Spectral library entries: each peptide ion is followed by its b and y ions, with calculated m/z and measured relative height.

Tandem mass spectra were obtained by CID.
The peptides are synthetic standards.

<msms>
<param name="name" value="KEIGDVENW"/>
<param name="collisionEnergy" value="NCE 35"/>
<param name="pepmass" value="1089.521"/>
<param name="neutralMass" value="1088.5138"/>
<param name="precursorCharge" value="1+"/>
<mzs>319.140 371.229 428.250 448.183 543.277 547.251 642.346 662.278 719.299 771.388 832.384 885.431 961.426</mzs>
<intensities>34 68 76 51 566 19 552 10 86 984 439 999 218</intensities>
<ann>"y2" "b3" "b4" "y3" "b5" "y4" "b6" "y5" "y6" "b7" "y7" "b8" "y8"</ann>
</msms>

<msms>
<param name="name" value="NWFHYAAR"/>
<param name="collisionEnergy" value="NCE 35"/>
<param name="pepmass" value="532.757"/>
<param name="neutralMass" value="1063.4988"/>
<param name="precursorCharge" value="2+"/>
<mzs>175.119 246.156 293.132 301.130 309.161 317.193 382.696 445.701 448.198 475.735 480.257 585.257 617.315 748.320 764.384 819.357 890.394 950.463</mzs>
<intensities>27 27 5 233 75 84 192 4 240 229 559 111 671 61 999 32 43 2</intensities>
<ann>"y1" "y2" "b4++" "b2" "y5++" "y3" "y6++" "b7++" "b3" "y7++" "y4" "b4" "y5" "b5" "y6" "b6" "b7" "y7"</ann>
</msms>

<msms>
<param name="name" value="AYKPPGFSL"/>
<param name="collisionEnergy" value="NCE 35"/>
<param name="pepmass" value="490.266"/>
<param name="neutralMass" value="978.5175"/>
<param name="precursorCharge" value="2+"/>
<mzs>219.134 230.631 235.108 279.158 363.203 366.202 373.216 381.203 423.224 424.719 454.747 460.255 520.277 557.308 614.330 617.329 745.424 761.398 848.430 908.488</mzs>
<intensities>79 1 232 1 69 6 16 4 2 117 70 10 15 5 26 395 999 135 65 17</intensities>
<ann>"y2" "b4++" "b2" "b5++" "b3" "y3" "y7++" "b7++" "y4" "b8++" "y8++" "b4" "y5" "b5" "b6" "y6" "y7" "b7" "b8" "y8"</ann>
</msms>

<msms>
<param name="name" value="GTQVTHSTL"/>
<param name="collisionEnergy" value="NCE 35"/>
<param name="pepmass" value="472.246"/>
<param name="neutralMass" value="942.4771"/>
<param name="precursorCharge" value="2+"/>
<mzs>159.076 229.124 233.150 287.135 320.182 329.182 356.175 386.203 393.211 406.698 457.241 487.251 558.288 624.310 657.357 711.342 785.415 812.390 886.463</mzs>
<intensities>59 4 69 175 61 5 14 251 756 489 167 60 578 120 638 130 275 999 2</intensities>
<ann>"b2" "y4++" "y2" "b3" "y3" "y6++" "b7++" "b4" "y7++" "b8++" "y4" "b5" "y5" "b6" "y6" "b7" "y7" "b8" "y8"</ann>
</msms>

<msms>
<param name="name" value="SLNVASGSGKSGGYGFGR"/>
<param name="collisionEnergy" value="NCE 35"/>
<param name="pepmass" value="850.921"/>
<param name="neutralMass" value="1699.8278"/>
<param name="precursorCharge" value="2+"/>
<mzs>315.166 379.209 414.235 436.230 451.241 485.272 493.246 523.267 565.273 572.304 599.294 608.789 629.325 633.310 644.307 656.315 661.820 693.842 713.337 716.357 735.355 750.863 773.379 800.369 807.405 901.474 928.464 985.485 988.506 1045.527 1072.517 1102.549 1129.538 1216.571 1265.612 1287.608 1322.634 1386.676 1469.702 1500.719 1526.723 1613.803</mzs>
<intensities>111 45 99 131 17 54 29 32 52 45 85 153 19 29 351 145 21 281 355 67 82 713 56 858 108 30 198 413 140 52 272 31 718 999 58 831 10 81 33 40 35 3</intensities>
<ann>"b3" "y3" "b4" "y4" "b10++" "b5" "y10++" "b12++" "y12++" "b6" "y5" "y13++" "b7" "b14++" "y14++" "y6" "b15++" "y15++" "y7" "b8" "b16++" "y16++" "b9" "y8" "y17++" "b10" "y9" "y10" "b11" "b12" "y11" "b13" "y12" "y13" "b14" "y14" "b15" "y15" "b16" "y16" "b17" "y17"</ann>
</msms>